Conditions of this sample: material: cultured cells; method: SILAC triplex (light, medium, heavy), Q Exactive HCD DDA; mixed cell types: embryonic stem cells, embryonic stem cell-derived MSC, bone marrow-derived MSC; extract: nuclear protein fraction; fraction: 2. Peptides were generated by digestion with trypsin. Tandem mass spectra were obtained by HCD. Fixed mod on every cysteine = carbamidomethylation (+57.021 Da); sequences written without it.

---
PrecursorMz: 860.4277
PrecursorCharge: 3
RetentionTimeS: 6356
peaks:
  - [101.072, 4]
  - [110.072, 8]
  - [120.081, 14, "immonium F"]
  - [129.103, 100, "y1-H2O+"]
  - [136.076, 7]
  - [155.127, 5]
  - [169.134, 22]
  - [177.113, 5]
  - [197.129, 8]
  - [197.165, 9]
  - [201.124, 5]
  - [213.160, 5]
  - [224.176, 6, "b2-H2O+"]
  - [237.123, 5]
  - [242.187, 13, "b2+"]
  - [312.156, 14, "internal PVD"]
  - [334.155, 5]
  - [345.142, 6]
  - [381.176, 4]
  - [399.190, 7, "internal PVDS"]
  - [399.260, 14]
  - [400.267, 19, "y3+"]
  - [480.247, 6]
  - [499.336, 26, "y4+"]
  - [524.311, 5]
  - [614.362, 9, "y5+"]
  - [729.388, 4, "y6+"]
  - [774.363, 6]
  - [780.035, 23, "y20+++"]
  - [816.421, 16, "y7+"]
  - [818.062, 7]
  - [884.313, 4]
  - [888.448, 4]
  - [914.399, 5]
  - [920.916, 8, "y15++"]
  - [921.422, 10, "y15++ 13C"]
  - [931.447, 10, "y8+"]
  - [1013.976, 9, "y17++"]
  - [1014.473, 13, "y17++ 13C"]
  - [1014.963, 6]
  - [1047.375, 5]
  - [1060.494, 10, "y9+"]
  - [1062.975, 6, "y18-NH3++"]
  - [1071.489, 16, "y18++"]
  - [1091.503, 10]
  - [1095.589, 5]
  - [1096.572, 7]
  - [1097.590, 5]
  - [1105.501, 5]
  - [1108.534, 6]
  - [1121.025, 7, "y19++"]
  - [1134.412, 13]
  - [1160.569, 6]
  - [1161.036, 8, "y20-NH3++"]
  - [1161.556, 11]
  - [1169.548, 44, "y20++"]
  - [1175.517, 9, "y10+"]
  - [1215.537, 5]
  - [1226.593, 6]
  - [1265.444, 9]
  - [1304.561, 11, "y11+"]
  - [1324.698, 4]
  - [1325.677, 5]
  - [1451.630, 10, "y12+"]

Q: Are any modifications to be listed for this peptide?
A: No modifications to list.

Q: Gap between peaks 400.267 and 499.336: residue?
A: They sit 99.069 apart, and that matches valine (V) (residue mass 99.068).

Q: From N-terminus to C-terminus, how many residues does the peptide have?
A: Peptide length = 22 residues.

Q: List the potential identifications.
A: KLPVDSVFNKFEDEDSDDVPRK
Match confidence: very high, 99%